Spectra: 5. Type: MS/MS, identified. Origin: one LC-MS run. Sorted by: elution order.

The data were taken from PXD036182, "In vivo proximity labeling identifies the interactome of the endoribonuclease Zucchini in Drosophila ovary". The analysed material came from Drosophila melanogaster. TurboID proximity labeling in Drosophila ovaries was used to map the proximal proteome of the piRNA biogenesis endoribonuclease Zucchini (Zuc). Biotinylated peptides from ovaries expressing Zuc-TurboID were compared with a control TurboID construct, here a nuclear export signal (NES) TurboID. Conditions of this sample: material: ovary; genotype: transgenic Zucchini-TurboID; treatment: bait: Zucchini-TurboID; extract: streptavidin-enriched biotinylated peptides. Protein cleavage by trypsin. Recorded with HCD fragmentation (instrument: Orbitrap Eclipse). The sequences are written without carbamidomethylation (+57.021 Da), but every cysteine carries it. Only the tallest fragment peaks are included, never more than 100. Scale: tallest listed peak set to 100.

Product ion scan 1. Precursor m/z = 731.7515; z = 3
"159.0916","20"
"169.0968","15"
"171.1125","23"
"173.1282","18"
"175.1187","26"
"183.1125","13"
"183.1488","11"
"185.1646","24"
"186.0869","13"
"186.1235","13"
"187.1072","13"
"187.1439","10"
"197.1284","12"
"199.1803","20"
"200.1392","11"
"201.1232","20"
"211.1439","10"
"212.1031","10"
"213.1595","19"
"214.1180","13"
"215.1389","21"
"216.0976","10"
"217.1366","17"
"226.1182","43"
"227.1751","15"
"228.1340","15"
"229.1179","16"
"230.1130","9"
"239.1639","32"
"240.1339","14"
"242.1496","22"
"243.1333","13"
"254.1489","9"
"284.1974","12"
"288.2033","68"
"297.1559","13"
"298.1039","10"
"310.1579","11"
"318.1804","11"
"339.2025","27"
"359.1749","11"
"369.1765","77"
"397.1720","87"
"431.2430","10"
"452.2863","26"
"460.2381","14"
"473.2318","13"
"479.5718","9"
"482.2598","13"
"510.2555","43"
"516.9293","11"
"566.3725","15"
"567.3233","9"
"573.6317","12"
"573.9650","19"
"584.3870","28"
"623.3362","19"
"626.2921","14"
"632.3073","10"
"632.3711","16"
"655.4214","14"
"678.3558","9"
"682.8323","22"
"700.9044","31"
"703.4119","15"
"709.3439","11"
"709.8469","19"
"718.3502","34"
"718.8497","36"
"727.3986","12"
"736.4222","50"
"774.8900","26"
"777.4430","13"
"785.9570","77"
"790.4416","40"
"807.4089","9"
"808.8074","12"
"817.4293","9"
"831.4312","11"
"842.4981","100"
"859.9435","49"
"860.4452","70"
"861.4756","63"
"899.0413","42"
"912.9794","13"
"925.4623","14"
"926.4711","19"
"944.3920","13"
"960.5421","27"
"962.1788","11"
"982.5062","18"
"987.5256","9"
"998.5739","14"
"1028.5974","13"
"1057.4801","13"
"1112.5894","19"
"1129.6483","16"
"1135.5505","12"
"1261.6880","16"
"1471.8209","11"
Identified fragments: 584.3870 (y5) | 655.4214 (y6) | 1028.5974 (y9) | 1129.6483 (y10) | 700.9044 (y13²⁺) | 736.4222 (y14²⁺) | 785.9570 (y15²⁺) | 842.4981 (y16²⁺) | 899.0413 (y17²⁺) | 298.1039 (b3) | 397.1720 (b4) | 510.2555 (b5) | 623.3362 (b6) | 200.1392 (y3-NH3²⁺) | 777.4430 (y15-NH3²⁺) | 369.1765 (a4) | 482.2598 (a5) | 212.1031 (int(AGT-H2O)) | 228.1340 (int(VAG)) | 230.1130 (int(AGT)) | 240.1339 (int(APA)) | 284.1974 (int(IVA))
Possible identities:
1. [Gln->pyro-Glu]-QADVIIVAGTLTNKMAPALRK (prob. 0.99)

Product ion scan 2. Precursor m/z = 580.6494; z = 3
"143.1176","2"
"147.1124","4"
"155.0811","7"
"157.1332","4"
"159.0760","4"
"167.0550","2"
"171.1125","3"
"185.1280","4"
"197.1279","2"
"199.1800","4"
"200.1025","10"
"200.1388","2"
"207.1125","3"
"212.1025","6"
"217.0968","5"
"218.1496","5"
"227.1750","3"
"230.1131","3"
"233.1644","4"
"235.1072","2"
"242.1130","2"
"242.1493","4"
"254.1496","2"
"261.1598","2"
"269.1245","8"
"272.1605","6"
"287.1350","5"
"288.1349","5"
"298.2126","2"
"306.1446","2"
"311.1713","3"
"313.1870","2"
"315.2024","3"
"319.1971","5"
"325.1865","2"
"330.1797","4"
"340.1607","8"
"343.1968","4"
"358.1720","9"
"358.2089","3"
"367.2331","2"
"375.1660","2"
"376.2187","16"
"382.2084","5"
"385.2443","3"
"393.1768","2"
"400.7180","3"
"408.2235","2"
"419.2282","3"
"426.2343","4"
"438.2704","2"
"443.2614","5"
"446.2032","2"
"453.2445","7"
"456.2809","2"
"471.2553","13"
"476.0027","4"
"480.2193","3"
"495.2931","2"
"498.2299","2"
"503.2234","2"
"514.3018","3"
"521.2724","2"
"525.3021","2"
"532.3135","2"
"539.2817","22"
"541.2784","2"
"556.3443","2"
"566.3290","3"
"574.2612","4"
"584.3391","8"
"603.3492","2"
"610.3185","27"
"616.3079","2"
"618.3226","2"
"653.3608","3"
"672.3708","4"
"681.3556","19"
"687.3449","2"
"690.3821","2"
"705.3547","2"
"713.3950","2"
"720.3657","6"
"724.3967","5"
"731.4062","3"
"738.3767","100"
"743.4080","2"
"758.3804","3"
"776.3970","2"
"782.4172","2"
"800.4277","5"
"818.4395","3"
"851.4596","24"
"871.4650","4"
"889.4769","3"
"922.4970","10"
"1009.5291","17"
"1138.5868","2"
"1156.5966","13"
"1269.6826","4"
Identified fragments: 147.1124 (y1) | 218.1496 (y2) | 319.1971 (y3) | 376.2187 (y4) | 539.2817 (y5) | 610.3185 (y6) | 681.3556 (y7) | 738.3767 (y8) | 851.4596 (y9) | 426.2343 (y9²⁺) | 922.4970 (y10) | 1009.5291 (y11) | 1156.5966 (y12) | 1269.6826 (y13) | 200.1025 (b3) | 287.1350 (b4) | 358.1720 (b5) | 471.2553 (b6) | 584.3391 (b7) | 731.4062 (b8) | 818.4395 (b9) | 889.4769 (b10) | 200.1388 (y2-H2O) | 358.2089 (y4-H2O) | 521.2724 (y5-H2O) | 720.3657 (y8-H2O) | 1138.5868 (y12-H2O) | 269.1245 (b4-H2O) | 340.1607 (b5-H2O) | 453.2445 (b6-H2O) | 566.3290 (b7-H2O) | 713.3950 (b8-H2O) | 800.4277 (b9-H2O) | 871.4650 (b10-H2O) | 443.2614 (a6) | 556.3443 (a7) | 143.1176 (int(LG-CO)) | 157.1332 (int(AI-CO)) | 159.0760 (int(AS)) | 171.1125 (int(LG)) | 185.1280 (int(AI)) | 199.1800 (int(II-CO)) | 207.1125 (int(FS-CO)) | 212.1025 (int(AAS-H2O)) | 217.0968 (int(FS-H2O)) | 227.1750 (int(II)) | 230.1131 (int(AAS)) | 233.1644 (int(IF-CO)) | 235.1072 (int(FS)) | 242.1493 (int(ALG)) | 254.1496 (int(SAI-H2O)) | 261.1598 (int(IF)) | 272.1605 (int(SAI)) | 288.1349 (int(FSA-H2O)) | 298.2126 (int(AII)) | 306.1446 (int(FSA)) | 313.1870 (int(ALGA)) | 343.1968 (int(ASAI)) | 385.2443 (int(SAII)) | 393.1768 (int(AYGT)) | 419.2282 (int(IFSA))
Possible identities:
1. GAASAIIFSALGAAYGTAK (prob. 0.99)

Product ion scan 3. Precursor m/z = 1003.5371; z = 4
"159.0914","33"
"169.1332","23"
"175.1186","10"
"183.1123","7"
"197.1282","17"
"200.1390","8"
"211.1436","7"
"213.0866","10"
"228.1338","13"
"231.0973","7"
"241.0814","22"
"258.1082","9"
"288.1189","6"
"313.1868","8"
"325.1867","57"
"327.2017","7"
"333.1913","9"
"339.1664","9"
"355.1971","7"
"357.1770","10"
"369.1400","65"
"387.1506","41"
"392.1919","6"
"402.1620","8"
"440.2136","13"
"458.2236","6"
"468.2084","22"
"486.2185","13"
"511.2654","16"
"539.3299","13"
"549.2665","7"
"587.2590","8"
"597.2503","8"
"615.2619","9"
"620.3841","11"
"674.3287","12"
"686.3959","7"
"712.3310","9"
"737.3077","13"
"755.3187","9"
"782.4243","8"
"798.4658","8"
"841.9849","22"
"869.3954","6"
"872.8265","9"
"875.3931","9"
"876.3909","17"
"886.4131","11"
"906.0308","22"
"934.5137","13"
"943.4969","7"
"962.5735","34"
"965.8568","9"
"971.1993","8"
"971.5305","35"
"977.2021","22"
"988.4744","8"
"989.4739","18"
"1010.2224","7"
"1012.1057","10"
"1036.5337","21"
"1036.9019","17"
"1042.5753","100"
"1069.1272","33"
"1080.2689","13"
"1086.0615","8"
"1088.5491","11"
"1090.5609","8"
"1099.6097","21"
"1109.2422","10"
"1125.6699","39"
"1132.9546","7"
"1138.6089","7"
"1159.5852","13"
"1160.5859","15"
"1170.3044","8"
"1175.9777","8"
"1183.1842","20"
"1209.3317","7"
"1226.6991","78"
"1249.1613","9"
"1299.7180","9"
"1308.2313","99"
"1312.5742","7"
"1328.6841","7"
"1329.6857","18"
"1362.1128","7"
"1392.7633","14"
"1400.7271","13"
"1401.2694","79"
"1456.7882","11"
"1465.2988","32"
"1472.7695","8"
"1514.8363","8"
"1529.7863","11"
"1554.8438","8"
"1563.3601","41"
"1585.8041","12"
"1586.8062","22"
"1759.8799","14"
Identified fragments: 175.1186 (y1) | 620.3841 (y11²⁺) | 798.4658 (y15²⁺) | 841.9849 (y16²⁺) | 906.0308 (y17²⁺) | 962.5735 (y18²⁺) | 1012.1057 (y19²⁺) | 1069.1272 (y20²⁺) | 1125.6699 (y21²⁺) | 1183.1842 (y22²⁺) | 1226.6991 (y23²⁺) | 1308.2313 (y24²⁺) | 1401.2694 (y25²⁺) | 934.5137 (y25³⁺) | 1465.2988 (y26²⁺) | 977.2021 (y26³⁺) | 1514.8363 (y27²⁺) | 1010.2224 (y27³⁺) | 1563.3601 (y28²⁺) | 1042.5753 (y28³⁺) | 1080.2689 (y29³⁺) | 1132.9546 (y31³⁺) | 1175.9777 (y32³⁺) | 387.1506 (b3) | 486.2185 (b4) | 615.2619 (b5) | 886.4131 (b8) | 1299.7180 (y24-NH3²⁺) | 1392.7633 (y25-NH3²⁺) | 1456.7882 (y26-NH3²⁺) | 1554.8438 (y28-NH3²⁺) | 241.0814 (b2-H2O) | 369.1400 (b3-H2O) | 468.2084 (b4-H2O) | 597.2503 (b5-H2O) | 755.3187 (b7-H2O) | 231.0973 (a2) | 458.2236 (a4) | 169.1332 (int(PV-CO)) | 197.1282 (int(PV)) | 200.1390 (int(KA)) | 211.1436 (int(LP)) | 228.1338 (int(QV)) | 258.1082 (int(EQ)) | 288.1189 (int(ETG)) | 313.1868 (int(LAQ)) | 325.1867 (int(PVQ)) | 327.2017 (int(INV)) | 339.1664 (int(EQV-H2O)) | 357.1770 (int(EQV)) | 511.2654 (int(PVQW)) | 674.3287 (int(PVQWY)) | 159.0914 (imm. W)
Possible identities:
1. EEQVETGLPVQWYSDINVIKSAGVELRGLKANLAQR (prob. 0.99)
Further peaks fit a co-eluting peptide: SGAGFGGAAGLAVLYYTDWK [z=2] - 333.1913 (y2) | 549.2665 (y4) | 712.3310 (y5) | 875.3931 (y6) | 988.4744 (y7) | 1328.6841 (y11)

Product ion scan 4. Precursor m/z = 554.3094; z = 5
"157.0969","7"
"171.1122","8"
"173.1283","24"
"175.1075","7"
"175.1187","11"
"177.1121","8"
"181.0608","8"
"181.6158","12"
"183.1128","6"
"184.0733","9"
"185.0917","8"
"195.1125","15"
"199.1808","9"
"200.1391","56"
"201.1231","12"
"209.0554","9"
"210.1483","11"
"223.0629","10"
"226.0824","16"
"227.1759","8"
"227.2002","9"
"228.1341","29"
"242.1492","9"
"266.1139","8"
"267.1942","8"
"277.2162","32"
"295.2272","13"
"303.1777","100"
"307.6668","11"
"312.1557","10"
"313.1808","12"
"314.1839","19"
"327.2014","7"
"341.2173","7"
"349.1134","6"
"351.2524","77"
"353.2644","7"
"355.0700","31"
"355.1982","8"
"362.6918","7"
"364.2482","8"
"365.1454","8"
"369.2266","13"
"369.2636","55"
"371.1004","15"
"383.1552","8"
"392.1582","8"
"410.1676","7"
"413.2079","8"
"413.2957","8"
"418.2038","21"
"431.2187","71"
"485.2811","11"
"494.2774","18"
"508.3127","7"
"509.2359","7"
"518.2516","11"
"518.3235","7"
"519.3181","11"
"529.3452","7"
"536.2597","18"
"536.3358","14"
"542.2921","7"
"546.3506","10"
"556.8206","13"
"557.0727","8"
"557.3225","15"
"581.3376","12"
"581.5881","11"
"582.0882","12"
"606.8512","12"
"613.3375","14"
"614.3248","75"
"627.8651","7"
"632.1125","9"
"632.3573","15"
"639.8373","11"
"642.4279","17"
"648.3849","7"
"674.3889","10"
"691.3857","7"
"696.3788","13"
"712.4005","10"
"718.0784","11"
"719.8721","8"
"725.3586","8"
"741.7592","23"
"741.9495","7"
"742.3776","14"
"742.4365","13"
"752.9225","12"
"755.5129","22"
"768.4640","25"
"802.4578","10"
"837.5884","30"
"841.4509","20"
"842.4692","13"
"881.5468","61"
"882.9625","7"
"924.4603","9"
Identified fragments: 175.1187 (y1) | 303.1777 (y2) | 418.2038 (y3) | 614.3248 (y5) | 307.6668 (y5²⁺) | 742.3776 (y6) | 841.4509 (y7) | 485.2811 (y8²⁺) | 691.3857 (y12²⁺) | 718.0784 (y18³⁺) | 741.7592 (y19³⁺) | 725.3586 (y6-NH3) | 362.6918 (y6-H2O²⁺) | 226.0824 (b2-H2O) | 312.1557 (int(PVD))
Possible identities:
1. ENTTVAELKRMIEGILKVQPVDQR (prob. 0.90)

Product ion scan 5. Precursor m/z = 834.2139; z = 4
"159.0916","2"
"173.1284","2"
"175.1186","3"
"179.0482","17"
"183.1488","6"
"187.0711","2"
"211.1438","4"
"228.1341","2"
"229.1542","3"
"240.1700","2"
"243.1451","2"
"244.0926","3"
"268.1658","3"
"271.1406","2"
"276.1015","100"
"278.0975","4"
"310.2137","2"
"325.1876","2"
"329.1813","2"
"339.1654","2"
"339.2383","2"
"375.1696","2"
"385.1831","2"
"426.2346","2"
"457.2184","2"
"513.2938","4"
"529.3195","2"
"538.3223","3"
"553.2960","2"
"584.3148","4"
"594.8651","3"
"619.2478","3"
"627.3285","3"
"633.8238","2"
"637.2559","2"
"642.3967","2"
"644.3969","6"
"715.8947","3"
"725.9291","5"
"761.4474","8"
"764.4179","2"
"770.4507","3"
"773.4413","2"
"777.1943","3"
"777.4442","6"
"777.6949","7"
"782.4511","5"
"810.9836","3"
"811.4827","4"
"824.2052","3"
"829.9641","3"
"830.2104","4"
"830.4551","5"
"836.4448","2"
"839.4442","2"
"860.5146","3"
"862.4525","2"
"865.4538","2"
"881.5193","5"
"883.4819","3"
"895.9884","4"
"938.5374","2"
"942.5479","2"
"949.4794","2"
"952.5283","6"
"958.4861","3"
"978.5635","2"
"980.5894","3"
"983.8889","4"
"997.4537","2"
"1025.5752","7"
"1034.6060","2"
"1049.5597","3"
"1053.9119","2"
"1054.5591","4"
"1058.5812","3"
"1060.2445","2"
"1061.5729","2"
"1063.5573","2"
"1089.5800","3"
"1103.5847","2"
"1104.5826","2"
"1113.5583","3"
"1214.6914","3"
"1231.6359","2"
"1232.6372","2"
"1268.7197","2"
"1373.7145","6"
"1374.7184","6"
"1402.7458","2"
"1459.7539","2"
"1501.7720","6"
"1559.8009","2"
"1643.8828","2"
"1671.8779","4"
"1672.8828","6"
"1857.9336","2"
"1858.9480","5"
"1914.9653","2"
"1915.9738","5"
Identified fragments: 175.1186 (y1) | 715.8947 (y13²⁺) | 942.5479 (y18²⁺) | 1034.6060 (y20²⁺) | 983.8889 (y28³⁺) | 777.1943 (y29⁴⁺) | 385.1831 (b3) | 997.4537 (b9) | 633.8238 (b11²⁺) | 839.4442 (b16²⁺) | 895.9884 (b17²⁺) | 952.5283 (b18²⁺) | 1053.9119 (b30³⁺) | 862.4525 (y7-NH3) | 1089.5800 (y10-NH3) | 1049.5597 (b20-NH3²⁺) | 829.9641 (precursor-NH3⁴⁺) | 777.4442 (y29⁴⁺ iso1) | 777.6949 (y29⁴⁺ iso2) | 830.2104 (precursor-NH3⁴⁺ iso1) | 830.4551 (precursor-NH3⁴⁺ iso2)
Possible identities:
1. [Acetyl]-ADRPCAGNILRIAGAVILPNLGGIYNGRLTR (prob. 0.90)